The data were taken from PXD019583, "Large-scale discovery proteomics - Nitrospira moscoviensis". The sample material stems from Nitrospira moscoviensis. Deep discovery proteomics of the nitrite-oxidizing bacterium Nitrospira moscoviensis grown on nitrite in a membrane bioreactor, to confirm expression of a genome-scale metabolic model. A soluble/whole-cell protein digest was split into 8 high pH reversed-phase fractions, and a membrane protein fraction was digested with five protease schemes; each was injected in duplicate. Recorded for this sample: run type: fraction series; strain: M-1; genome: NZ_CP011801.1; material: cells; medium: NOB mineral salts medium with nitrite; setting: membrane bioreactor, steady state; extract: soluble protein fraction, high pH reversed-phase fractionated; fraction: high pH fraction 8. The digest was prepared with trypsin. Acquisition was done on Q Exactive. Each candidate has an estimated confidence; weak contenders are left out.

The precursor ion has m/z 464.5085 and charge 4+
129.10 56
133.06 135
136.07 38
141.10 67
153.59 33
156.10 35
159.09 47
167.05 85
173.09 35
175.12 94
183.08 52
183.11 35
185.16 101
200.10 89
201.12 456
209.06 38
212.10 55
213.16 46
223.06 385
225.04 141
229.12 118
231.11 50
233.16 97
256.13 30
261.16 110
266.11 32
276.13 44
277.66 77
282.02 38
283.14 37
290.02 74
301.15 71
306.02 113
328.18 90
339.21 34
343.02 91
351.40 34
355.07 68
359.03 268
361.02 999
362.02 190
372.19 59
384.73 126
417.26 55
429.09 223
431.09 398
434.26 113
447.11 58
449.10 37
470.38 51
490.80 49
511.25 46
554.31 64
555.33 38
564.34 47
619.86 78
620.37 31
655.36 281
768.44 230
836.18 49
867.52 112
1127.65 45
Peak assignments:
201.12: a(2)
655.36: y(5)
768.44: y(6)
384.73: y(6)^2
229.12: b(2)
434.26: y(7)^2
867.52: y(7)
175.12: y(1)
328.18: y(5)^2
619.86: y(10)-17^2
277.66: y(4)^2
301.15: internal AQT
554.31: y(4)
417.26: y(3)
490.80: y(8)^2
564.34: y(9)^2
511.25: b(5)-18
1127.65: y(9)
555.33: y(9)-18^2
283.14: internal AQT-18
Top candidate: DLAQTAQFLVITHNKR
Est. probability: 99%
Precursor error: -3.4 ppm
Matched intensity: 32%
Cleavages seen: 9 of 15
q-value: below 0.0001
Protein: Chromosome partition protein Smc (smc, A0A0K2G869)
Location: 1181-1196
Taxon: Nitrospira moscoviensis
Stretches of unproven order: D1-L2, A3-Q7, N14-K15